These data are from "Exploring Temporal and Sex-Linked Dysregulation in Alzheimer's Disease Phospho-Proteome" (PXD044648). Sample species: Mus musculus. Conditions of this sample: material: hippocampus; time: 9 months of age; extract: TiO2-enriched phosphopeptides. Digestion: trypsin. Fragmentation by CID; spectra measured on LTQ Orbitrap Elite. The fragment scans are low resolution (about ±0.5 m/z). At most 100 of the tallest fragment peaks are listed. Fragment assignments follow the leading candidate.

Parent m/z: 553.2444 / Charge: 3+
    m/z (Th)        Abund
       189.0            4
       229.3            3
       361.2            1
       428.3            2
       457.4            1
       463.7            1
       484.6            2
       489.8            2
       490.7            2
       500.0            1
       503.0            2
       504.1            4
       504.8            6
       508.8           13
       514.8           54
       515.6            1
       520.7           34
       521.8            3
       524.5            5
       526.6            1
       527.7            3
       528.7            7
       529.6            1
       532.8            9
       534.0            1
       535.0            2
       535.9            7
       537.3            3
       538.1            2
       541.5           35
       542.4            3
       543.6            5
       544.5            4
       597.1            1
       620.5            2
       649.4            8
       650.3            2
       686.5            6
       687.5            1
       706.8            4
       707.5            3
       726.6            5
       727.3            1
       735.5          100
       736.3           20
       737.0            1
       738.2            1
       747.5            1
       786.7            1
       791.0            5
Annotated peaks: y(4)++ 229.3, y(10)++ 541.5, y(12)++ 649.4, y(13)++ 706.8, y(14)++ 735.5, b(2)+ 189.0, y(10)-H2O++ 532.8, y(14)-H3PO4++ 686.5, b(11)-H2O++ 508.8, b(15)-H3PO4++ 707.5, prec-H3PO4+++ 520.7
Match: STGDSQNLGSSS[+79.9663]PGRK
Estimated confidence: 0.45
Other candidates: STGDSQNLGS[+79.9663]SSPGRK (0.25); STGDSQNLGSS[+79.9663]SPGRK (0.25)
Positional isomers that this scan does not fully resolve.
Protein: Growth arrest-specific protein 7 (Gas7, Q60780); Position in protein: 97-112; Measured neutral mass: 1656.711 Da